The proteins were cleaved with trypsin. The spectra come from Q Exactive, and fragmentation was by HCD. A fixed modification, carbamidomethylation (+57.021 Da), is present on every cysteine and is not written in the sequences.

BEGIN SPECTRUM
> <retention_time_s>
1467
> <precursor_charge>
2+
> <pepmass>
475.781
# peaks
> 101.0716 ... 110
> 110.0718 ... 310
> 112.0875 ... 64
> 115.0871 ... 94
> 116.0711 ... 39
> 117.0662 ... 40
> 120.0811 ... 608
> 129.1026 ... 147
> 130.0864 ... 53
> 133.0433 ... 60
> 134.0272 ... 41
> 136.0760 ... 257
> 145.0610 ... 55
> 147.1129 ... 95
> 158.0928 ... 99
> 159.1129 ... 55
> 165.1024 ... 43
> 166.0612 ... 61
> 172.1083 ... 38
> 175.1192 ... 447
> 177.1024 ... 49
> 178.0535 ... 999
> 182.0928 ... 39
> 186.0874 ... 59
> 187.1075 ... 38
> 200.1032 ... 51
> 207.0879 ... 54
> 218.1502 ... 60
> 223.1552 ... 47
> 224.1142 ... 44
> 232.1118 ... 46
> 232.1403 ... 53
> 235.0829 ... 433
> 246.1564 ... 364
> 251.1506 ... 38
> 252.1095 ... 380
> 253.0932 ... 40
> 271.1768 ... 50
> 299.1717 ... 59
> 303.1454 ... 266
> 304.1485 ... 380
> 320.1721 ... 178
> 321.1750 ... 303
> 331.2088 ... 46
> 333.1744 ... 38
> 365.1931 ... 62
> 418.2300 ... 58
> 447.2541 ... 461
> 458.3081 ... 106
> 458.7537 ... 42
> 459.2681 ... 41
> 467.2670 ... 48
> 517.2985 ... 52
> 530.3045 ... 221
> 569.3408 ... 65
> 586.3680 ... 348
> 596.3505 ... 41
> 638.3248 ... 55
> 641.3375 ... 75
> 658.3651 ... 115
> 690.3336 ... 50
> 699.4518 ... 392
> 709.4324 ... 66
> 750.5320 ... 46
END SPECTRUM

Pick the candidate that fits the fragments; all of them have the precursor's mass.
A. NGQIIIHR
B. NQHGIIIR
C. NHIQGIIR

(C)
A count of matched b and y ions gives 1 for A, 1 for B and 6 for C.

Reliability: very likely
Ions assigned: y_1 175.1192; y_4 458.3081; y_5 586.3680; y_6 699.4518; b_2 252.1095; b_3 365.1931; y_1-NH3 158.0928; y_2-NH3 271.1768; y_5-NH3 569.3408; b_2-NH3 235.0829; a_2 224.1142; p-NH3++ 467.2670; internal IQG 299.1717; Imm-Q 101.0716; Imm-H 110.0718; Imm-R-NH3 112.0875